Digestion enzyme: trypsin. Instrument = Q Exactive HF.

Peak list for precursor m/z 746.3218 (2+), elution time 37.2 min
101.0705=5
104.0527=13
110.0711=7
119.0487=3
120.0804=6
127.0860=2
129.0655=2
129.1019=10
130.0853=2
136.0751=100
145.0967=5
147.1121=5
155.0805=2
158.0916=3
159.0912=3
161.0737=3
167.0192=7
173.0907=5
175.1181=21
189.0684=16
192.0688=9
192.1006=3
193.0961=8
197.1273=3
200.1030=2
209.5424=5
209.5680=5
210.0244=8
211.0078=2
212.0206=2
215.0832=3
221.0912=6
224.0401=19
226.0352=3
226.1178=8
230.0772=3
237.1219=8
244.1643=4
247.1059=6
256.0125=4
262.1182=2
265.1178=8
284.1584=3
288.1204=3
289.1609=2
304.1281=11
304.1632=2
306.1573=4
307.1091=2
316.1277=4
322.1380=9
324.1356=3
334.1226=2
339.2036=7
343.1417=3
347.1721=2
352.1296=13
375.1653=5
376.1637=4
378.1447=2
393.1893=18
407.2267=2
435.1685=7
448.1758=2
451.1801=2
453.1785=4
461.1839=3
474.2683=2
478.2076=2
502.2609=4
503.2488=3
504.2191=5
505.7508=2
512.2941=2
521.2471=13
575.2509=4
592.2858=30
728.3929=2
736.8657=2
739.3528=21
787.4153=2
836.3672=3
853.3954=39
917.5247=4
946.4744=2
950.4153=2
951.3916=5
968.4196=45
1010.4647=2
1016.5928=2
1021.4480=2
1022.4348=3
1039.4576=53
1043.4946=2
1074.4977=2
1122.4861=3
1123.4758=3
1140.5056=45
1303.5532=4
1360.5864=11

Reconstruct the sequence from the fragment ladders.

For the precursor at m/z 746.3218 in charge state 2+, the neutral mass is 1490.629 Da.

Stepping through the y ions from the C-terminus, beginning from water plus a proton (19.018):
y1 175.1181: +156.1003 = R
y2 306.1573: +131.0392 = M
y3 393.1893: +87.0320 = S
y4 521.2471: +128.0578 = Q
y5 592.2858: +71.0387 = A
y6 739.3528: +147.0670 = F
y7 853.3954: +114.0426 = N
y8 968.4196: +115.0242 = D
y9 1039.4576: +71.0380 = A
y10 1140.5056: +101.0480 = T
y12 1360.5864: +220.0808 = a gap, perhaps G + Y
What remains between the final y ion and the whole peptide (MH+)? 131.05 = M

b series, read from the N-terminus, starting from a proton (1.007):
b2 189.0684: +188.0611 = a gap, perhaps G + M, or S + T
b3 352.1296: +163.0612 = Y
b4 453.1785: +101.0489 = T

The complement of y 1360.5864 lies 57.01 from b 189.0684: G

The matching sequence is MGYTADNFAQSMR, which has a calculated mass of 1490.628 Da.

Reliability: near certain
Annotated peaks: 136.0751 immonium Y | 1039.4576 y9 | 968.4196 y8 | 1140.5056 y10 | 853.3954 y7 | 592.2858 y5 | 175.1181 y1 | 739.3528 y6 | 393.1893 y3 | 189.0684 b2 | 521.2471 y4 | 352.1296 b3 | 104.0527 immonium M | 304.1281 int GYT-H2O | 1360.5864 y12 | 322.1380 int GYT | 237.1219 int YT-CO | 265.1178 int YT | 193.0961 int GY-CO | 435.1685 b4-H2O | 247.1059 int YT-H2O | 120.0804 immonium F | 221.0912 int GY | 145.0967 int TA-CO | 173.0907 int TA | 101.0705 immonium Q | 951.3916 y8-NH3 | 504.2191 y4-NH3 | 453.1785 b4 | 306.1573 y2 | 376.1637 y3-NH3 | 324.1356 a3 | 836.3672 y7-NH3 | 1123.4758 y10-NH3 | 161.0737 a2 | 1122.4861 y10-H2O | 158.0916 y1-NH3 | 230.0772 int DN | 1022.4348 y9-NH3 | 347.1721 int FAQ | 200.1030 int AQ | 950.4153 y8-H2O | 334.1226 b3-H2O | 155.0805 int TA-H2O | 262.1182 int NF | 1021.4480 y9-H2O | 451.1801 int YTAD